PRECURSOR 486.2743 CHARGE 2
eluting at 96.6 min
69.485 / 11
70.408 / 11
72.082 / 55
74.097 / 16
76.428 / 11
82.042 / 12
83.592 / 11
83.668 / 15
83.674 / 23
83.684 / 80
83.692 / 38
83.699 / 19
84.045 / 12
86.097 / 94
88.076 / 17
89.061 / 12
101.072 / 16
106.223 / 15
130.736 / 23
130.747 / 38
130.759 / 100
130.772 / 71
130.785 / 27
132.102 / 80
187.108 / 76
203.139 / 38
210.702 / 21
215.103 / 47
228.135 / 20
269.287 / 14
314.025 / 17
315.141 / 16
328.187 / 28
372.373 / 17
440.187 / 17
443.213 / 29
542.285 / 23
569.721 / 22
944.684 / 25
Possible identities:
1. DVIDVVQAL (prob. 0.99)
Modifications: none; Calculated mass: 970.5335 Da; Matched intensity: 41%; Cleavages seen: 6 of 8; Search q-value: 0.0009; Measured neutral mass: 970.534 Da; Residues the ladder does not order: D1-V2, V6-Q7
Peak identities:
m/z 72.08: V immonium
m/z 84.05: Q-NH3 immonium
m/z 86.10: L/I immonium
m/z 101.07: Q immonium
m/z 132.10: y1
m/z 187.11: a2
m/z 203.14: y2
m/z 215.10: b2
m/z 328.19: b3
m/z 443.21: b4
m/z 542.29: b5

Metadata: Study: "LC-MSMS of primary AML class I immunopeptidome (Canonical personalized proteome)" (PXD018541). The biological source of the sample is Homo sapiens. Experimental condition: material: leukemic blasts; clinical group: acute myeloid leukemia; extract: MHC class I peptides. Undigested sample; no protease applied. Data were collected on Q Exactive HF.